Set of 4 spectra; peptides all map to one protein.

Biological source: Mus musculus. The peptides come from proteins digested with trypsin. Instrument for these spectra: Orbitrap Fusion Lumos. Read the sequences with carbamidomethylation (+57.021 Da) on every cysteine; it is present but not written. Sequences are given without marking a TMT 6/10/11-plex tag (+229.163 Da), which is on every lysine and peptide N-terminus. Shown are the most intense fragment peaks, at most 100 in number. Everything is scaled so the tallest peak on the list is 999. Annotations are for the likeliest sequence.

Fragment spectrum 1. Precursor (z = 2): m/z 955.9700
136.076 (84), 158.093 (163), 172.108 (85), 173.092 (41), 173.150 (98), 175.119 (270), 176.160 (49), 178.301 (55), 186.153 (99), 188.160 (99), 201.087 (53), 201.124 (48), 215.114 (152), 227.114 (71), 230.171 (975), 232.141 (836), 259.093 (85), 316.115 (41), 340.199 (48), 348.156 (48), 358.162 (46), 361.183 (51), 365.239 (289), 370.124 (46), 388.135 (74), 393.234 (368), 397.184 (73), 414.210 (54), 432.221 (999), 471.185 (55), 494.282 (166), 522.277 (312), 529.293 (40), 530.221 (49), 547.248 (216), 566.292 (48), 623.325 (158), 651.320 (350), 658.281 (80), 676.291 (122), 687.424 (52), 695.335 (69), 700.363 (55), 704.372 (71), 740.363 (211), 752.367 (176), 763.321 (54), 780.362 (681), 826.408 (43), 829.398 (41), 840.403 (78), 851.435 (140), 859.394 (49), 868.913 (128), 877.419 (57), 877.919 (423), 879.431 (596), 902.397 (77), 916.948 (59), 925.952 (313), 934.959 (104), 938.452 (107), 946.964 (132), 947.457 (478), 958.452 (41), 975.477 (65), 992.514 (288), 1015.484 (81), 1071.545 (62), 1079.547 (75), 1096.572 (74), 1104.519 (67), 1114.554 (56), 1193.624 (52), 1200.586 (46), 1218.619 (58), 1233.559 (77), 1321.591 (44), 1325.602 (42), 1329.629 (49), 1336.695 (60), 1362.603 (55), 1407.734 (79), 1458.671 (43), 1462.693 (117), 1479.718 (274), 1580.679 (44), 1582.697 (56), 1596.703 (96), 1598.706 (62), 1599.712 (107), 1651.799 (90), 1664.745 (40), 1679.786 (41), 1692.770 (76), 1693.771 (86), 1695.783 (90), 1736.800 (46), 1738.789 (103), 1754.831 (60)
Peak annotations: y1 at 175.119; y2 at 232.141; y3 at 361.183; y4 at 432.221; y5 at 547.248; y6 at 676.291; y10++ at 566.292; y12++ at 695.335; b1 at 393.234; b2 at 522.277; b3 at 651.320; b4 at 780.362; b5 at 879.431; b6 at 992.514; b7 at 1079.547; b10 at 1479.718; b10++ at 740.363; b12 at 1679.786; b12++ at 840.403; b13++ at 868.913; y1-NH3 at 158.093; y2-NH3 at 215.114; y4-H2O at 414.210; y5-NH3 at 530.221; y6-H2O at 658.281; y8-NH3 at 902.397; y9-NH3 at 1015.484; y10-NH3 at 1114.554; b8-NH3 at 1218.619; b10-NH3 at 1462.693; a1 at 365.239; a2 at 494.282; a3 at 623.325; a4 at 752.367; a5 at 851.435; a12 at 1651.799; precursor-H2O++ at 946.964; precursor-NH3++ at 947.457; internal AE-CO at 173.092; internal AE at 201.087; internal LS at 201.124; internal EE at 259.093; internal EDA at 316.115; internal EEV at 358.162; internal EEE-H2O at 370.124; internal EEE at 388.135; immonium Y at 136.076; cleaved tag at 230.171
Best candidate: YEEEVLSREDAEGR
Match confidence: secure, 99%

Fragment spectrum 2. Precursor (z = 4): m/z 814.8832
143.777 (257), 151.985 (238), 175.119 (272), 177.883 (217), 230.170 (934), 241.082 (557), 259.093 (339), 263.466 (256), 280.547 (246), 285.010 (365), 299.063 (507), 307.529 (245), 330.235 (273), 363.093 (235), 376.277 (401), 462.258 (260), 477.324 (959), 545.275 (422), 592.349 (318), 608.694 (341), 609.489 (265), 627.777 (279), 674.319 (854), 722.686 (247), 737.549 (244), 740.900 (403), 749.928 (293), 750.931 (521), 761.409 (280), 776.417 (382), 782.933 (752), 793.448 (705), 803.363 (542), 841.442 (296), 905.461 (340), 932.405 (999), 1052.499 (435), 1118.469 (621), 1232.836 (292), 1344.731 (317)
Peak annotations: y1 at 376.277; y2 at 477.324; y3 at 592.349; y7 at 1052.499; y9++ at 740.900; y10++ at 776.417; y12++ at 905.461; b3 at 545.275; b4 at 674.319; b5 at 803.363; b6 at 932.405; b8 at 1118.469; cleaved tag at 230.170
Best candidate: EEGEEEEGAEEEEAAKDESEDTK
Match confidence: secure, 99%

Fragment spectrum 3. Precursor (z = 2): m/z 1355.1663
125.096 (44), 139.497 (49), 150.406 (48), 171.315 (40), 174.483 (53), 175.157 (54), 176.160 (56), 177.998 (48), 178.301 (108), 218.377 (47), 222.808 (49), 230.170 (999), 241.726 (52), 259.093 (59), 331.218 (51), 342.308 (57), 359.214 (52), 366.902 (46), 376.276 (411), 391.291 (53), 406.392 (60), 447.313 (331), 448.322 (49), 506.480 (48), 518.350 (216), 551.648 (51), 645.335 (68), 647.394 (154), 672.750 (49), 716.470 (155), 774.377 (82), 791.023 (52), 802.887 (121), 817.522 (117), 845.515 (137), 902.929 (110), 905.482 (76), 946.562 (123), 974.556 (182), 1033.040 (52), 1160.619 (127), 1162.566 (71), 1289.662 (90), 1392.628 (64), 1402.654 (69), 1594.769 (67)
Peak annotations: y1 at 376.276; y2 at 447.313; y3 at 518.350; y4 at 647.394; y6 at 905.482; b1 at 359.214; b2 at 716.470; b3 at 845.515; b4 at 974.556; b6 at 1160.619; b7 at 1289.662; b9++ at 774.377; b10++ at 802.887; b12++ at 902.929; y11-H2O at 1402.654; a1 at 331.218; a3 at 817.522; a4 at 946.562; internal EE at 259.093; cleaved tag at 230.170
Best candidate: EKEEGEEEEGAEEEEAAK
Match confidence: secure, 99%

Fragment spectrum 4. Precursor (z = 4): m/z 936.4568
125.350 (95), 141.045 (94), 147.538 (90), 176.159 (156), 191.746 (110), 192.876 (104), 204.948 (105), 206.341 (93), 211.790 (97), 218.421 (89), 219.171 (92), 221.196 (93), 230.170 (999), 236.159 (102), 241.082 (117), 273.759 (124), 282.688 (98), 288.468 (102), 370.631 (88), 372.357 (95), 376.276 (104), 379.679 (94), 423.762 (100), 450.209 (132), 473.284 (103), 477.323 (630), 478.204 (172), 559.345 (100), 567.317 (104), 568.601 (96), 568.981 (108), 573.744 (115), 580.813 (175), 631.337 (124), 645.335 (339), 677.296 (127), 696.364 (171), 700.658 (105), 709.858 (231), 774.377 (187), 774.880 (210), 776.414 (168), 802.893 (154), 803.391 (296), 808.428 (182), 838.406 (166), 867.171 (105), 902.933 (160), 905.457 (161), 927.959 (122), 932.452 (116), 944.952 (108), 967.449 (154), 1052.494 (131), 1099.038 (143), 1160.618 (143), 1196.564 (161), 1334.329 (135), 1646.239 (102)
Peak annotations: y1 at 376.276; y2 at 477.323; y5 at 808.428; y7 at 1052.494; y10++ at 776.414; y12++ at 905.457; b6 at 1160.618; b6++ at 580.813; b7++ at 645.335; b8++ at 709.858; b9++ at 774.377; b10++ at 802.893; b11++ at 838.406; b12++ at 902.933; b13++ at 967.449; cleaved tag at 230.170; b9++ isotope at 774.880; b10++ isotope at 803.391
Best candidate: EKEEGEEEEGAEEEEAAKDESEDTK
Match confidence: secure, 99%

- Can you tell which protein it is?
  Neurofilament light polypeptide (Nefl, P08551).

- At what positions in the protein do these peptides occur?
  YEEEVLSREDAEGR (178-191), EKEEGEEEEGAEEEEAAK (483-500), EKEEGEEEEGAEEEEAAKDESEDTK (483-507), EEGEEEEGAEEEEAAKDESEDTK (485-507).

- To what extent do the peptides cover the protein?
  7% of the protein: 39 of 543 residues.